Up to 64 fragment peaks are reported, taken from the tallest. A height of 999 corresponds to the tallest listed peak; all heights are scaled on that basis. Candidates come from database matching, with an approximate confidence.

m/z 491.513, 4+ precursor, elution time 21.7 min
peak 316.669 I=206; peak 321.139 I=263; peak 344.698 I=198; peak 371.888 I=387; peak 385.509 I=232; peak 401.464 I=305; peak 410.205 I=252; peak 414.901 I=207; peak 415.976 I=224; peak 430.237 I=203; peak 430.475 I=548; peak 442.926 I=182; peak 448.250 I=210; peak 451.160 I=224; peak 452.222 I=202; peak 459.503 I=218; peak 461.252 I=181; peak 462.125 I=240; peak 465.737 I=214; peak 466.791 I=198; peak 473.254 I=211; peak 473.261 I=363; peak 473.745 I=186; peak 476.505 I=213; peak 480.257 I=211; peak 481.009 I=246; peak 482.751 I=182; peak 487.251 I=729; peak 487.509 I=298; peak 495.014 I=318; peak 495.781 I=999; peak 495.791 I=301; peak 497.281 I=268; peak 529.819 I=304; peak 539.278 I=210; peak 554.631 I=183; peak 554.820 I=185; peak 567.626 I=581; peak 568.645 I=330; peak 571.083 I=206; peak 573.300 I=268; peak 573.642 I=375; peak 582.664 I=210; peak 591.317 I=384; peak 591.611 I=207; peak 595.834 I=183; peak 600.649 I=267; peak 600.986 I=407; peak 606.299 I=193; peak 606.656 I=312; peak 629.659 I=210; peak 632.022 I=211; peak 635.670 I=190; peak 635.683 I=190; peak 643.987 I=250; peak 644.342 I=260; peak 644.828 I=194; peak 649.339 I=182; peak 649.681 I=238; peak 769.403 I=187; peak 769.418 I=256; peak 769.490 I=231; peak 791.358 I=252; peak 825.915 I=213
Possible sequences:
- RRDFTPAELRRFDGVQ (probable, 90%)
Modifications: none
Bonds covered: 5 of 15
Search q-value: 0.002
Organism: Mus musculus
Observed mass: 1962.023 Da
Fragment matches:
| m/z | ion |
|---|---|
| 414.901 | b10^3+ |
| 430.237 | y7-H2O^2+ |
| 487.251 | b8^2+ |
| 495.781 | y8^2+ |
| 573.300 | b14^3+ |
| 644.342 | y11^2+ |
| 825.915 | y14^2+ |

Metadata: The sample derives from Mus musculus. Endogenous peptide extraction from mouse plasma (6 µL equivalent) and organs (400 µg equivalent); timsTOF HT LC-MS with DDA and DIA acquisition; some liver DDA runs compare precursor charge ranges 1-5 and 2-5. The samples were not digested with a protease. Tandem mass spectra were obtained on timsTOF HT.